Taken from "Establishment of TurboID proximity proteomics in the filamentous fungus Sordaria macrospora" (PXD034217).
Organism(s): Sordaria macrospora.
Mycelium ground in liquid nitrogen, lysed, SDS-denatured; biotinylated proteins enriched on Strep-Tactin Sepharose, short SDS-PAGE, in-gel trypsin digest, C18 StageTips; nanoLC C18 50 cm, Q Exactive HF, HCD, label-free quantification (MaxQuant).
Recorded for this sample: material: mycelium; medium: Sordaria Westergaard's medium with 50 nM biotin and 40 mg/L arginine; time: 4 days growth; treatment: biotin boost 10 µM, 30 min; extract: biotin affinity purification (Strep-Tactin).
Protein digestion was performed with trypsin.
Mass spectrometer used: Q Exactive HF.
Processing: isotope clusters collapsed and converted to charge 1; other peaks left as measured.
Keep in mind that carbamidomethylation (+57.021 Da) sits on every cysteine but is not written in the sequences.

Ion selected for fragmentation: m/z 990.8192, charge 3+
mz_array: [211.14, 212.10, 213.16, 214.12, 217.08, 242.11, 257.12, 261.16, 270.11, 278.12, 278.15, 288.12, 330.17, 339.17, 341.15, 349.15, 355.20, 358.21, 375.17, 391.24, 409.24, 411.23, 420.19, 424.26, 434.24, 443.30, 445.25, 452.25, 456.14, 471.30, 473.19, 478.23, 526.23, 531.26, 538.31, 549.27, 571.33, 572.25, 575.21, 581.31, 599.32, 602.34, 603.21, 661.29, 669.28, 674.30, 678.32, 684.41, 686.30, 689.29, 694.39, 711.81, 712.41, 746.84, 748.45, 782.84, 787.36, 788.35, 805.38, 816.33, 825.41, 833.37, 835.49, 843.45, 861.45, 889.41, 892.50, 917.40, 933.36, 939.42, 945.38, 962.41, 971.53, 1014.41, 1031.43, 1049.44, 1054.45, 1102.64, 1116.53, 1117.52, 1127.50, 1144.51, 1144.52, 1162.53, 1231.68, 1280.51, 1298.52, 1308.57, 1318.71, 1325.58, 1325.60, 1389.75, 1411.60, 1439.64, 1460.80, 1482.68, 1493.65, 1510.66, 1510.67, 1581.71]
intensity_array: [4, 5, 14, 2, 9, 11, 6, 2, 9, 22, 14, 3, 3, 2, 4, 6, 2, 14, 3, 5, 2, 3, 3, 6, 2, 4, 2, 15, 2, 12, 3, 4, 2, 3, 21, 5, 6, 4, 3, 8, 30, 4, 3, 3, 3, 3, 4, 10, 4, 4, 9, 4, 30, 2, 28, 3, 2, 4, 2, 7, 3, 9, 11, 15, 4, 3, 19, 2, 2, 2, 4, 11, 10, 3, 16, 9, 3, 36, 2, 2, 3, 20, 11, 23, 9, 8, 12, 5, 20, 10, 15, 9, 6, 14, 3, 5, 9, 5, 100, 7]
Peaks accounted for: 211.14 [IP internal], 213.16 [b2], 214.12 [AAA internal], 217.08 [ES internal], 242.11 [PGS internal], 257.12 [NAA internal], 261.16 [IF internal], 270.11 [ASE-H2O internal], 278.12 [YN internal], 278.15 [y2], 288.12 [ASE internal], 330.17 [ESL internal], 339.17 [PGSP internal], 349.15 [YNA internal], 355.20 [IPGS internal], 358.21 [PIF internal], 409.24 [y7-H2O²⁺], 420.19 [YNAA internal], 445.25 [SPIF internal], 452.25 [PGSPI internal], 471.30 [PIFI internal], 473.19 [LS[Formyl]ED internal], 478.23 [SLYN internal], 538.31 [y4], 572.25 [b5], 599.32 [PGSPIF internal], 602.34 [PIFIM internal], 669.28 [b6-NH3], 686.30 [b6], 748.45 [y6], 833.37 [b7], 892.50 [y8], 945.38 [b8-NH3], 962.41 [b8], 971.53 [y9-H2O], 1031.43 [b9-H2O], 1049.44 [b9], 1102.64 [y10], 1144.51 [b10-H2O], 1162.53 [b10], 1231.68 [y11], 1308.57 [b11-NH3], 1318.71 [y12], 1325.58 [b11], 1389.75 [y13], 1439.64 [b12], 1460.80 [y14], 1482.68 [a13], 1493.65 [b13-NH3], 1510.67 [b13], 1581.71 [b14]
Potential peptides:
1. VLS[Formyl]EDNFESLYNAAASEIPGSPIFIMK	75%
Observed mass: 2969.436 Da